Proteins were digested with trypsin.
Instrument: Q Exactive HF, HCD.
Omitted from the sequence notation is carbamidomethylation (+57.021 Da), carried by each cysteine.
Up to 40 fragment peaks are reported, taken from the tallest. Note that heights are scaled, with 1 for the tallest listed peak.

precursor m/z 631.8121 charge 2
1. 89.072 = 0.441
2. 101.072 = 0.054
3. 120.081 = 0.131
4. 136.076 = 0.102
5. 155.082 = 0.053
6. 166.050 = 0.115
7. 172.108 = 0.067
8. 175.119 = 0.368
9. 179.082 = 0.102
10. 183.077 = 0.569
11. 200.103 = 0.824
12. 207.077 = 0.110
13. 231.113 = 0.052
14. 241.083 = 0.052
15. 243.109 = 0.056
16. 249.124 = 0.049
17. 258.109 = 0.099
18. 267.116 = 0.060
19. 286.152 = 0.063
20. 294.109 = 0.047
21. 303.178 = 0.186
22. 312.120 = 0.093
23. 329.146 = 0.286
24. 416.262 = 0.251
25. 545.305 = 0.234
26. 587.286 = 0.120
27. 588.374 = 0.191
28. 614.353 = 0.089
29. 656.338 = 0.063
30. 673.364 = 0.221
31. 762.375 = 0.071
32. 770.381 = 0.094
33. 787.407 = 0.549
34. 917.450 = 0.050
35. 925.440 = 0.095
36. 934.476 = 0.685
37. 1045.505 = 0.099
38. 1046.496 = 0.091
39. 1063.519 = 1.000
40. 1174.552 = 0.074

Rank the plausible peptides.
AQEFNQELQR (prob. 0.99)

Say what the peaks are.
mz,ion
175.119,y1
303.178,y2
416.262,y3
545.305,y4
673.364,y5
787.407,y6
934.476,y7
1063.519,y8
200.103,b2
329.146,b3
286.152,y2-NH3
656.338,y5-NH3
770.381,y6-NH3
917.450,y7-NH3
1045.505,y8-H2O
1046.496,y8-NH3
1174.552,y9-NH3
587.286,y9-H2O^2
183.077,b2-NH3
312.120,b3-NH3
172.108,a2
243.109,internal NQ
258.109,internal QE
101.072,immonium Q
120.081,immonium F

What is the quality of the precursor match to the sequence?
+3.6 ppm, based on a calculated m/z of 631.8098.